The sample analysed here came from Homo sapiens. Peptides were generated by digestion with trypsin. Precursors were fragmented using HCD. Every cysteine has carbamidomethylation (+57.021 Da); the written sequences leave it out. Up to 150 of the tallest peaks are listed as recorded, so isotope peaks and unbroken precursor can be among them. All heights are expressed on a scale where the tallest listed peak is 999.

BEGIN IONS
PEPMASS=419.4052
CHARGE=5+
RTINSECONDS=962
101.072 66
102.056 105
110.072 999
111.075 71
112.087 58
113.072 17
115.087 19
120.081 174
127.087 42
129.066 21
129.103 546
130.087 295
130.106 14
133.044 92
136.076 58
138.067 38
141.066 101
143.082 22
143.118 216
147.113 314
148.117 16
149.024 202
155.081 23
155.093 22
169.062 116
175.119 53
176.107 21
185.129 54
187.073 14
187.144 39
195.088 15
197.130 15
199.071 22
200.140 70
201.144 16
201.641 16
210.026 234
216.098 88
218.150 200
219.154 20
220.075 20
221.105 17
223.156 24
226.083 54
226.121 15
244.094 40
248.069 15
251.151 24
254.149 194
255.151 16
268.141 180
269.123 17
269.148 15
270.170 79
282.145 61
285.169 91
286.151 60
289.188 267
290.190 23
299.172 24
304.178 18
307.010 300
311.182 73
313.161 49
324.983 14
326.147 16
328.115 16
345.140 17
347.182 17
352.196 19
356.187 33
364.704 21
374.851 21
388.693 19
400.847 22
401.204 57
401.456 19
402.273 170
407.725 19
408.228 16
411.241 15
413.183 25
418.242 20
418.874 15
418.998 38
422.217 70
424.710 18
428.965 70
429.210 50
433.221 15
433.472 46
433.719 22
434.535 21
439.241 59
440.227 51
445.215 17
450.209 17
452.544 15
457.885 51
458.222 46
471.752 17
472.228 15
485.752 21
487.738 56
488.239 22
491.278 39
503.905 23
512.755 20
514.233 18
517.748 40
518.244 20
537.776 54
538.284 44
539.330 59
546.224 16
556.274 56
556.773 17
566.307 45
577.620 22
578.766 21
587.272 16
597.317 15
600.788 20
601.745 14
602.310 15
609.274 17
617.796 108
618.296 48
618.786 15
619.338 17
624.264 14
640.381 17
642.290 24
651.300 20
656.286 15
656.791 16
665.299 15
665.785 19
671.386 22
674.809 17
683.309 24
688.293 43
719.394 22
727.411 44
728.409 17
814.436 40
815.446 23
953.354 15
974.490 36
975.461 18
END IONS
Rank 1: EGIQRPGPM[Oxidation]HCSSTHIAAK
ID confidence: 99%
Other candidates: none
Modified residues: oxidation on M9
Formula: C86H141N29O28S2
Calculated monoisotopic mass: 2091.9942 Da
Intensity explained: 49%
From protein: Nuclear pore membrane glycoprotein 210-like (NUP210L, Q5VU65)
Residues the ladder does not order: E1-G2, I3-R5, P6-G7, P8-M9
Fragment matches:
101.072  Imm-Q
102.056  a_1
110.072  Imm-H
111.075  Imm-H M+1
112.087  Imm-R-NH3
129.103  y_1-H2O
130.087  y_1-NH3
130.106  y_1-H2O M+1
133.044  Imm-C(cam)
147.113  y_1
148.117  y_1 M+1
169.062  b_2-H2O
187.073  b_2
200.140  y_2-H2O
201.144  y_2-H2O M+1
201.641  y_4^2
218.150  y_2
219.154  y_2 M+1
270.170  y_5^2
282.145  b_3-H2O
289.188  y_3
290.190  y_3 M+1
299.172  int. GIQ
311.182  int. RPG
326.147  int. STH
352.196  int. THI
402.273  y_4
407.725  y_8^2
408.228  y_8^2 M+1
439.241  int. QRPG
452.544  y_12^3
487.738  y_9^2
488.239  y_9^2 M+1
503.905  y_14^3
539.330  y_5
556.274  y_10^2
556.773  y_10^2 M+1
566.307  b_5-H2O
640.381  y_6
674.809  b_12-H2O^2
727.411  y_7
728.409  y_7 M+1
814.436  y_8
815.446  y_8 M+1